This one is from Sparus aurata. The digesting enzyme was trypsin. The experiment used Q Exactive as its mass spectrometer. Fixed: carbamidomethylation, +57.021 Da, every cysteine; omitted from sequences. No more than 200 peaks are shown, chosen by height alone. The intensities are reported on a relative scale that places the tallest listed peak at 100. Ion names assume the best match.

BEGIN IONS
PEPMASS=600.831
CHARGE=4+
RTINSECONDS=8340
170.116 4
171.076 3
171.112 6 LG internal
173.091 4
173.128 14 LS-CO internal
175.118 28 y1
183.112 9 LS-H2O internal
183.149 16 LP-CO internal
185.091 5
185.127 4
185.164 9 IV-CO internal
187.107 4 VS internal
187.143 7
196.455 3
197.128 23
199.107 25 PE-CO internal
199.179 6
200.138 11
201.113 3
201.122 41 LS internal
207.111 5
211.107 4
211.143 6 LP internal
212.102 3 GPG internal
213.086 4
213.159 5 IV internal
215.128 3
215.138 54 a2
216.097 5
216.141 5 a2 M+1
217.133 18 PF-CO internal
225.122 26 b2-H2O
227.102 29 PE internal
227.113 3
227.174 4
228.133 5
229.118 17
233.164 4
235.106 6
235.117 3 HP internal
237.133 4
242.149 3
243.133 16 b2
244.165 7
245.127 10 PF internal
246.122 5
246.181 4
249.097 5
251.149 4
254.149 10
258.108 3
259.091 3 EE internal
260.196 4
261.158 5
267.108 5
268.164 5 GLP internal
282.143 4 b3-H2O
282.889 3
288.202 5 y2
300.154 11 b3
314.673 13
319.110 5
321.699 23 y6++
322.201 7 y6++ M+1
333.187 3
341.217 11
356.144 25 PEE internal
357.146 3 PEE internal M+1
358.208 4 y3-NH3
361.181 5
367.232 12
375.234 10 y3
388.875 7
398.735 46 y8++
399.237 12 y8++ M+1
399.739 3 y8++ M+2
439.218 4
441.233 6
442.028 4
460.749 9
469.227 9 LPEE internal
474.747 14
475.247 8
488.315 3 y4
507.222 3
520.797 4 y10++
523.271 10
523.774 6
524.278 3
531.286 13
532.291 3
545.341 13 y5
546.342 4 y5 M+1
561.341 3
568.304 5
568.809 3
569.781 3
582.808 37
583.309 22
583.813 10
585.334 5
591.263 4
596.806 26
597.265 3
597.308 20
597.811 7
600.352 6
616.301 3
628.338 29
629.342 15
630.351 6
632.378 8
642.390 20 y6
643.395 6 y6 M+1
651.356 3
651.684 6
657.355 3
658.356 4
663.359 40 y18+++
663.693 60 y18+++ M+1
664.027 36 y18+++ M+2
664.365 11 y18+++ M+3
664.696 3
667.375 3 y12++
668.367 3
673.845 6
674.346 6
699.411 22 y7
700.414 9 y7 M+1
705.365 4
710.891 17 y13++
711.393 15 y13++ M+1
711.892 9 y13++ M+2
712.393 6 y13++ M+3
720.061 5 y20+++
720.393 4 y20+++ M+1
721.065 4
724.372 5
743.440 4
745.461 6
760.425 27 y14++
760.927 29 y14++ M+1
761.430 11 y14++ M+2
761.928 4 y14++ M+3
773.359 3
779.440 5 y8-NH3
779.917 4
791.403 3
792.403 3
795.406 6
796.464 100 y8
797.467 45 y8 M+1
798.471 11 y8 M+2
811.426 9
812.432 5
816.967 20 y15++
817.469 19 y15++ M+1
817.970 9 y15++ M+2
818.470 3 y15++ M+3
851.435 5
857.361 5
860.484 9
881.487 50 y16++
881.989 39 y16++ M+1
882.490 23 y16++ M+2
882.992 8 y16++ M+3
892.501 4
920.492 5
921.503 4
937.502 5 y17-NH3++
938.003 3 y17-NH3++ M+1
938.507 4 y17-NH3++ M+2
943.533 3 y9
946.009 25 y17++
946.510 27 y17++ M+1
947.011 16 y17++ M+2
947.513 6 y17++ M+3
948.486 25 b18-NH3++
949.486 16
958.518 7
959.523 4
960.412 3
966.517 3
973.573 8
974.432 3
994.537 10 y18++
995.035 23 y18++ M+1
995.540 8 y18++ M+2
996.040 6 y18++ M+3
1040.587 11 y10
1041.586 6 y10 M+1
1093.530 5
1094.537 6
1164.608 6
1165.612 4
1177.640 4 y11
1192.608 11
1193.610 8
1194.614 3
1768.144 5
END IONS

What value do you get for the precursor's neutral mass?
2399.295 Da, i.e. (m/z − 1.00728) × 4.

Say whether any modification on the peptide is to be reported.
None.

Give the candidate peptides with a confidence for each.
1) ELGLPEEIVSRHPFPGPGLSIR (confidence 0.99)

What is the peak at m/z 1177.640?
m/z 1177.640 is identified as y11, representing the last 11 residues (HPFPGPGLSIR), charge 1+.

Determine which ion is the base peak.
The ion y8 gives the peak at m/z 796.464; it corresponds to the last 8 residues (PGPGLSIR), charge 1+.

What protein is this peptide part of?
GMP synthase [glutamine-hydrolyzing] (GMPS, A0A671YCN0), residues 426 to 447.